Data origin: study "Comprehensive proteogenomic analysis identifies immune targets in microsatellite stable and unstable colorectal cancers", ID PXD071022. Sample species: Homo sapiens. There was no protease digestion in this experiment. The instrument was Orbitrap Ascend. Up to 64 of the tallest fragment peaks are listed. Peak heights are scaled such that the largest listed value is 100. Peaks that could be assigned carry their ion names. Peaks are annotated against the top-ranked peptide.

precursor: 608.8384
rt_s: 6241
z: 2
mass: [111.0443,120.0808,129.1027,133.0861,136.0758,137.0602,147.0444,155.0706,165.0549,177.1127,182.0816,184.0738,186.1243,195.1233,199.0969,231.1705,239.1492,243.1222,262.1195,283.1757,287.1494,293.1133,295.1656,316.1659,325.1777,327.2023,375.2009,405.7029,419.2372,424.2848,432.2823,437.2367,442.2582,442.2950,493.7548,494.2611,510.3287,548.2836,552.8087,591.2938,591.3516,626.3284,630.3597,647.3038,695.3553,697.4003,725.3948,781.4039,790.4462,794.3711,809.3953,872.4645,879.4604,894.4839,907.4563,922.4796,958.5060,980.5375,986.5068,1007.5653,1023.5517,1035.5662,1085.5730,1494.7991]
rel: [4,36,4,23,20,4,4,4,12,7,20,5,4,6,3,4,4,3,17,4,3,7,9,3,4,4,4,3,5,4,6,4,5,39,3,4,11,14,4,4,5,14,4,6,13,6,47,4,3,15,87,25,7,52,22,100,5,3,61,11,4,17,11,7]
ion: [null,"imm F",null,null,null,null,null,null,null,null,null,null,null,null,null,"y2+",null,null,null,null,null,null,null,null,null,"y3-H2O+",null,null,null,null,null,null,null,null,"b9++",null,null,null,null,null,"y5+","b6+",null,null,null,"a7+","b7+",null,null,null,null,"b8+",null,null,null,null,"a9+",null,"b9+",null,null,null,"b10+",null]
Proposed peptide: RPDSGLVFNVL (very high)
Molecular formula: C55H89N15O16 | Theoretical neutral mass: 1215.6612 Da | Error: +0.9 ppm | Share of listed intensity explained: 26% | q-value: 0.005 | Observed mass: 1215.662 Da | Order not fixed by the main ion series: R1-L6